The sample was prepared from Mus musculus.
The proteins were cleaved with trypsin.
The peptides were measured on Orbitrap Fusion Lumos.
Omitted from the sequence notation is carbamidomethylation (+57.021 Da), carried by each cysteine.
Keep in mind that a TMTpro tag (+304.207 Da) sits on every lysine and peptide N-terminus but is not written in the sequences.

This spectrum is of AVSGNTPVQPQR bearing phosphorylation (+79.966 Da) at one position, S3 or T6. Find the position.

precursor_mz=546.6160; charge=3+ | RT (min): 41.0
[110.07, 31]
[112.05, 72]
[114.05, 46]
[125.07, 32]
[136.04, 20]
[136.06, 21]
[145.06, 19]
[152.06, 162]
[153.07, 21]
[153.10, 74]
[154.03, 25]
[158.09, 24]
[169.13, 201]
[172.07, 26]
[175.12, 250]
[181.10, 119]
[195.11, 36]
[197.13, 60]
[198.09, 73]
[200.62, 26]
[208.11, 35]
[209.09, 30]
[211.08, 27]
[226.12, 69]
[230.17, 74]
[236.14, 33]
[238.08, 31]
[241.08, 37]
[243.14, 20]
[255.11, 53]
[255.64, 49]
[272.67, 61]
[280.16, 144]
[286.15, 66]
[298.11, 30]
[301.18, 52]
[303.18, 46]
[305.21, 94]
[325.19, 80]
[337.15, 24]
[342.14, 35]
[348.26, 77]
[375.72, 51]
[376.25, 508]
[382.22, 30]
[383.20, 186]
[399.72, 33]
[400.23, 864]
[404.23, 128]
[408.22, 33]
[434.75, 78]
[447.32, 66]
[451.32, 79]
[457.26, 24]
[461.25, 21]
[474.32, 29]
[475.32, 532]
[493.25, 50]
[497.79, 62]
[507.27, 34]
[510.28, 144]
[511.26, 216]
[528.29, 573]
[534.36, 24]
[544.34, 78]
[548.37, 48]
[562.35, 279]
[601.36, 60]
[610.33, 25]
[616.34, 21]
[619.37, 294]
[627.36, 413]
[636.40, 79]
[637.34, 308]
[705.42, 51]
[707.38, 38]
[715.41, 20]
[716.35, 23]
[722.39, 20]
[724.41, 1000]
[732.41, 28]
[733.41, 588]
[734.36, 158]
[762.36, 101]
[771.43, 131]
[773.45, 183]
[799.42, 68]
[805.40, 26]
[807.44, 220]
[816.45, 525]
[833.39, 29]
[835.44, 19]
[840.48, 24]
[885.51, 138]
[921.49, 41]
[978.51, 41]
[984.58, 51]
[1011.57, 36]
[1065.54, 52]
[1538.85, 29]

For b3+ at 562.35, b4+ at 619.37 and b5+ at 733.41, T6 gives a match and placement on S3 gives none. The site is T6, that is, AVSGNT[Phospho]PVQPQR.

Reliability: 0.99
Peaks accounted for:
- 724.41: y6+
- 400.23: y3+
- 733.41: b5+
- 528.29: y4+
- 475.32: b2+
- 816.45: b6-H3PO4+
- 376.25: b1+
- 627.36: y5+
- 619.37: b4+
- 562.35: b3+
- 175.12: y1+
- 807.44: y7-H3PO4+
- 511.26: y4-NH3+
- 169.13: internal-PV-CO
- 383.20: y3-NH3+
- 510.28: y4-H2O+
- 404.23: y7-H3PO4++
- 305.21: intact tag
- 325.19: internal-PVQ
- 544.34: b3-H2O+
- 348.26: a1+
- 226.12: internal-QP
- 447.32: a2+
- 286.15: y2-NH3+
- 197.13: internal-PV
- 601.36: b4-H2O+
- 1065.54: y10-H3PO4+
- 705.42: a5+
- 303.18: y2+
- 921.49: y8-H3PO4+
- 978.51: y9-H3PO4+
- 707.38: y6-NH3+
- 382.22: y3-H2O+
- 200.62: y3++
- 172.07: internal-GN
- 610.33: y5-NH3+
- 158.09: y1-NH3+
- 534.36: a3+
- 461.25: y8-H3PO4++
- 715.41: b5-H2O+
- 145.06: internal-SG